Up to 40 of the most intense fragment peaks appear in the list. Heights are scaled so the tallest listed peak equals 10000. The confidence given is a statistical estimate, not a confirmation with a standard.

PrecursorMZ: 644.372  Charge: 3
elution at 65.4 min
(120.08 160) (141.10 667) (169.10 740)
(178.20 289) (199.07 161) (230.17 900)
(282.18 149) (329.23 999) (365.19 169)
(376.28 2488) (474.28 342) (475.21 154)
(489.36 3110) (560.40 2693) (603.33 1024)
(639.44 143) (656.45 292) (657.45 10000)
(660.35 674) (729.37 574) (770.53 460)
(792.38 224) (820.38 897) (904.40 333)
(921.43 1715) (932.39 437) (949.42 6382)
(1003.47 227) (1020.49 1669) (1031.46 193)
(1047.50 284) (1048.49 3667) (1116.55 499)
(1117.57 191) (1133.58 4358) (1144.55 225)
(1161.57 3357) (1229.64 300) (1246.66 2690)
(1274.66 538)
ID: RFGLEGC(+57.02)EVLIPALK(+229.16)
Confidence: very strong, 99%
PTMs: carbamidomethylation on C7 and a TMT 6/10/11-plex tag on K15 | Backbone bonds with an ion: 11 of 14 | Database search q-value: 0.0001 | Source protein: 2-oxoglutarate dehydrogenase complex component E1 (Ogdh, Q60597) | Measured neutral mass: 1930.094 Da
Peak assignments:
  120.08 immonium F
  141.10 int(PA-28)
  169.10 int(PA)
  230.17 intact tag
  282.18 int(IPA)
  329.23 y4^2+
  376.28 y1
  474.28 b4
  475.21 b8^2+
  489.36 y2
  560.40 y3
  603.33 b5
  639.44 y4-18
  657.45 y4
  660.35 b6
  770.53 y5
  792.38 a7
  820.38 b7
  921.43 a8
  932.39 b8-17
  949.42 b8
  1020.49 a9
  1031.46 b9-17
  1048.49 b9
  1133.58 a10
  1144.55 b10-17
  1161.57 b10
  1246.66 a11
  1274.66 b11

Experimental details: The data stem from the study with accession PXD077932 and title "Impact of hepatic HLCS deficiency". Material from Mus musculus was analysed. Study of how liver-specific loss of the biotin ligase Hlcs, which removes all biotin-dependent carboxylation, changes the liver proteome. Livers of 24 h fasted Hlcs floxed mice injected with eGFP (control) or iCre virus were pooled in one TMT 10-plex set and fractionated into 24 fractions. Conditions of this sample: run type: fraction series; material: liver; genotype: Hlcs floxed; time: 24 h fasted; tmt mix: eGFP-injected control and iCre-injected Hlcs liver knockout; fraction: 5. Protease used: trypsin. The measurements used Orbitrap Fusion Lumos as the mass spectrometer and HCD for fragmentation.